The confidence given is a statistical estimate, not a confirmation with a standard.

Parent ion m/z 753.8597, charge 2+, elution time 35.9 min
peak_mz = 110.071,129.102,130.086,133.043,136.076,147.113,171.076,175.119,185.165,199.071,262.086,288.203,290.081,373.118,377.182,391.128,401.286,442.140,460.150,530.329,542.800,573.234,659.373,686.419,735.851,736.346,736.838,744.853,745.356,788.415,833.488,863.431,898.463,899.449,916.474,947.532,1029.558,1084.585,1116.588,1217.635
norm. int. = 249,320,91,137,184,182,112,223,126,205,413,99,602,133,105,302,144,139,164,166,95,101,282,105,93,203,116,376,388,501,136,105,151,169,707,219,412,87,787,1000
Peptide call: C[+57.0215]ETSLQEEEILR
Certainty: 0.99
Mods: carbamidomethylation on C1 | Calculated mass: 1505.7032 Da | Explained intensity: 72% | Bonds covered: 10 of 11 | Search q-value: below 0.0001 | Neutral mass: 1505.705 Da
Labelled peaks: a(1) at 133.043 | y(1) at 175.119 | a(2) at 262.086 | y(2) at 288.203 | b(2) at 290.081 | b(3)-H2O at 373.118 | b(3) at 391.128 | y(3) at 401.286 | b(4)-H2O at 460.150 | y(4) at 530.329 | b(5)-H2O at 573.234 | y(5) at 659.373 | p-H2O^2+ at 744.853 | p-H2O^2+ isotope at 745.356 | y(6) at 788.415 | y(7)-H2O at 898.463 | y(7)-NH3 at 899.449 | y(7) at 916.474 | y(8) at 1029.558 | y(9) at 1116.588 | y(10) at 1217.635

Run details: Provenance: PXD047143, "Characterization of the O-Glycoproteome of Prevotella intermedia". The origin of the sample is Prevotella intermedia ATCC 25611 = DSM 20706. Conditions of this sample: strain: ATCC 25611. Proteolytic enzyme: trypsin. The instrument in this experiment was Orbitrap Fusion Lumos.